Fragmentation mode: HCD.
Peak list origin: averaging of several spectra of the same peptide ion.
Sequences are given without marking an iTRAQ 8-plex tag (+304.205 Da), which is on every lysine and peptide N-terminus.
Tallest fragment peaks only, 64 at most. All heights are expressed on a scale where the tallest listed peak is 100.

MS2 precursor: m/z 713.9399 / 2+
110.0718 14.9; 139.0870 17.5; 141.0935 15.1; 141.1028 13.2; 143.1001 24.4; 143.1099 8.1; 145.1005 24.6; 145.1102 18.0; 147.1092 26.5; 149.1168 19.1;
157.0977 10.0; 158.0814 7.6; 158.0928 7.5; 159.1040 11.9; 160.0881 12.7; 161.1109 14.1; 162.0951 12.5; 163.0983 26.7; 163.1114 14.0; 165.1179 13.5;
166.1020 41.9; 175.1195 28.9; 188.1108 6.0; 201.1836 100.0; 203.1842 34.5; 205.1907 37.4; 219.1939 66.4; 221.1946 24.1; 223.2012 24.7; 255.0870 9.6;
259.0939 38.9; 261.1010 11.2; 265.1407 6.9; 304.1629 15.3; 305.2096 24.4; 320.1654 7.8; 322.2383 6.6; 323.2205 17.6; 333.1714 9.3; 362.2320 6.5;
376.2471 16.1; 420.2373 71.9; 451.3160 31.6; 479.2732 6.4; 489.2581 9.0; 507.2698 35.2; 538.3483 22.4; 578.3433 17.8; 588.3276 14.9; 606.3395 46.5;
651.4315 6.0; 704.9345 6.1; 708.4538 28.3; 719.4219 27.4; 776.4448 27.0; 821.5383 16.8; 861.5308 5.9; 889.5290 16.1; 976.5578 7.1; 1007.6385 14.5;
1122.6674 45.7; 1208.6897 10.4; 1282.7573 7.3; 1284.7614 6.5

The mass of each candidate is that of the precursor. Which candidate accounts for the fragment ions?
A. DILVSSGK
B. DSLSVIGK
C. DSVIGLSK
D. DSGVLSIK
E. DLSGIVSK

The answer is DSVIGLSK, option C. How many b and y ions does each candidate match? 4 for A, 5 for B, 13 for C, 7 for D and 6 for E.

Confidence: 0.99
Ion assignments: b_1 at 420.2373 | b_3 at 606.3395 | b_2 at 507.2698 | y_1 at 451.3160 | y_4 at 708.4538 | b_4 at 719.4219 | b_5 at 776.4448 | intact tag at 305.2096 | y_2 at 538.3483 | a_3 at 578.3433 | y_5 at 821.5383 | b_6 at 889.5290 | b_3-H2O at 588.3276 | y_7 at 1007.6385 | b_2-H2O at 489.2581 | b_7 at 976.5578 | a_2 at 479.2732 | precursor-H2O(2+) at 704.9345 | y_3 at 651.4315 | a_6 at 861.5308